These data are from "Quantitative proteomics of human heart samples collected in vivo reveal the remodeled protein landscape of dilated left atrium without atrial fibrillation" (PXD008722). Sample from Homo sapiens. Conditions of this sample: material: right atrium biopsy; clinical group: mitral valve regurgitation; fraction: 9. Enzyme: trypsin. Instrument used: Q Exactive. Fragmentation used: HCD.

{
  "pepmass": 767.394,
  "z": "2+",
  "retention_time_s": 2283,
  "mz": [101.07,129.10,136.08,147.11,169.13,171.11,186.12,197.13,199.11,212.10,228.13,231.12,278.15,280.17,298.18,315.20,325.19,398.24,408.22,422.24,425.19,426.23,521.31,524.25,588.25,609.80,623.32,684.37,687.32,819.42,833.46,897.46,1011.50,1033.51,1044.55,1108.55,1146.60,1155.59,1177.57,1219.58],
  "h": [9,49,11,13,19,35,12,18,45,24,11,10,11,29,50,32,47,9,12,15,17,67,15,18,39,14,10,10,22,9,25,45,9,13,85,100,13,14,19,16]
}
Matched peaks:
147.11 y1
278.15 y2
425.19 y3
588.25 y4
687.32 y5
897.46 y7
1011.50 y8
1108.55 y9
199.11 b2
298.18 b3
426.23 b4
129.10 y1-H2O
524.25 y4-CH4SO
623.32 y5-CH4SO
833.46 y7-CH4SO
1044.55 y9-CH4SO
1219.58 y10-NH3
280.17 b3-H2O
408.22 b4-H2O
171.11 a2
398.24 a4
169.13 int. PV-CO
197.13 int. PV
212.10 int. PN
228.13 int. VQ
325.19 int. PVQ
422.24 int. PVQP
521.31 int. PNPIV
684.37 int. PNPIVY
101.07 imm(Q)
136.08 imm(Y)
Best candidate: TPVQPNPIVYM(+15.99)MK (90%); alternatively TPVQPNPIVYMM(+15.99)K (10%)
The fragments leave the site open.
Mods: oxidation on M11 | Monoisotopic mass: 1532.7731 Da | Explained intensity: 87% | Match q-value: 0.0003 | Source protein: NADH dehydrogenase [ubiquinone] 1 beta subcomplex subunit 10 (NDUFB10, O96000) | Position in protein: 17-29 | Precursor neutral mass: 1532.773 Da | Order taken from the database: T1-P2, P7-I8